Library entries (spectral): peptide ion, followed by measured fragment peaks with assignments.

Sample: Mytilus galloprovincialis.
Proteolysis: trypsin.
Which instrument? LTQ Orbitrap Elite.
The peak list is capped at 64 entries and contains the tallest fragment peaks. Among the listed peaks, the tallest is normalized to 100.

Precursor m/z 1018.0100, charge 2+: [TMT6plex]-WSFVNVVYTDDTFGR
120.081 16 immonium F
136.076 12 immonium Y
158.092 8 y(1)-NH3
173.150 13
175.119 18 y(1)
179.476 6
186.153 14
207.113 6
215.114 10 y(2)-NH3
221.128 10
230.170 100 cleaved tag
242.087 6
251.247 53
253.241 61
253.254 43
255.248 57
255.261 37
257.255 32
259.262 23
259.275 36
264.360 7
314.098 7
333.085 6
334.922 7
345.091 6
362.182 9 y(3)-NH3
379.209 8 y(3)
388.254 19 a(1)
396.222 7
416.250 28 b(1)
427.229 12
438.642 6
475.286 11 a(2)
480.257 50 y(4)
503.282 15 b(2)
526.660 7
584.967 8
588.465 8
595.285 38 y(5)
599.347 7
622.355 21 a(3)
650.352 27 b(3)
709.674 7
710.978 6
749.413 10 b(4)
752.470 9
802.443 7
806.699 7
811.351 7 y(7)
863.459 38 b(5)
865.395 8
882.303 8
907.068 9
962.520 9 b(6)
1087.859 10
1139.929 8
1256.623 9
1274.931 8
1290.161 8
1416.736 9
1462.580 9
1503.147 12
1662.032 12
1837.432 14
P(correct): 99%

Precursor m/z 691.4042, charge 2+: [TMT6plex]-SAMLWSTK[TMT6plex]
110.072 7
120.081 6
136.076 4
141.103 1
159.093 7 immonium W
173.151 6
175.120 2
176.160 1
186.154 8
188.161 4
221.162 2
229.168 2
230.172 67 cleaved tag
248.183 12
253.243 90
253.256 97
255.250 100
255.263 79
257.257 48
257.269 23
259.263 30
261.270 30
289.209 11 a(1)
290.119 3
311.240 1
313.260 2
317.204 20 b(1)
323.206 2
330.271 1
331.256 2
349.307 3
358.230 2
360.246 11 a(2)
370.230 2 b(2)-H2O
376.278 13 y(1)
388.241 30 b(2)
443.284 1
477.325 12 y(2)
491.288 14 a(3)
519.283 52 b(3)
564.358 21 y(3)
595.314 2
604.372 11 a(4)
632.367 28 b(4)
732.425 1 y(4)-H2O
750.439 17 y(4)
790.453 6 a(5)
818.447 8 b(5)
819.470 2
863.524 5 y(5)
878.482 2
905.474 4 b(6)
948.420 1
975.438 2
994.548 2
1065.591 3
1152.625 1
1173.862 1
1208.676 2
1224.661 2
1225.676 4
1226.678 7
1228.664 3
1271.149 1
P(correct): 99%

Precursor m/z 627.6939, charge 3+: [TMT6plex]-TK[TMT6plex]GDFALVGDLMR
104.052 4 immonium M
110.071 3
120.080 8 immonium F
158.092 6 y(1)-NH3
173.149 4
174.070 4
175.119 30 y(1)
188.159 4
217.136 6
219.113 3
230.170 45 cleaved tag
248.181 5
253.241 44
253.254 100
257.255 58
259.261 40
259.274 28
261.268 63
272.124 5 internal VGD
289.132 8 y(2)-NH3
303.223 5 a(1)
306.159 4 y(2)
313.258 4
315.259 5
331.218 3 b(1)
343.254 4
385.208 4 internal LVGD
419.243 32 y(3)
465.292 3
504.299 6 b(5)++
508.317 9
515.301 4
522.316 11
525.822 4
564.860 7
582.363 5
591.293 11 y(5)
690.359 7 y(6)
702.393 4
705.402 3
706.403 7
803.439 7 y(7)
849.466 3
860.520 21 b(4)
862.468 3
874.476 8 y(8)
924.508 7
1007.585 3 b(5)
1021.550 16 y(9)
1043.954 4
1078.628 13 b(6)
1307.705 3
1308.696 3
1566.797 6
1568.796 4
1570.802 4
1571.827 3
1572.817 21
1574.813 4
1587.535 4
1597.782 3
1644.083 3
1842.742 3
1887.760 4
P(correct): 99%

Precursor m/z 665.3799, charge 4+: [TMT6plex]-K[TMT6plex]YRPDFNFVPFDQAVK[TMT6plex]
102.055 3
110.071 6
120.081 38 immonium F
136.076 9 immonium Y
175.119 3
201.124 3
207.113 4
217.134 16
230.170 31 cleaved tag
244.093 3
245.128 4
248.181 8
250.164 4
251.247 33
253.242 29
253.254 34
255.248 41
255.261 26
257.255 24
259.261 20
259.274 20
261.268 24
277.155 6
360.156 10 internal PDF
364.187 3
376.276 50 y(1)
460.600 4 b(7)+++
475.344 27 y(2)
497.310 5
546.381 20 y(3)
549.323 3
614.825 4
647.426 3
657.412 13 y(4)-NH3
674.440 8 y(4)
704.451 15
763.434 4
789.464 8 y(5)
817.535 3
909.429 4
924.451 5
927.453 3
936.533 6 y(6)
1009.589 7
1033.589 8 y(7)
1081.574 49
1101.642 9 b(5)-NH3
1118.668 19 b(5)
1153.784 4
1200.642 3
1248.724 5 b(6)-NH3
1265.739 7 b(6)
1334.769 3
1344.739 5
1351.786 17 a(7)
1362.757 7 b(7)-NH3
1379.783 51 b(7)
1391.588 3
1443.790 3
1498.856 100 a(8)
1526.842 23 b(8)
1597.918 20 a(9)
1625.917 9 b(9)
1934.475 3
P(correct): 99%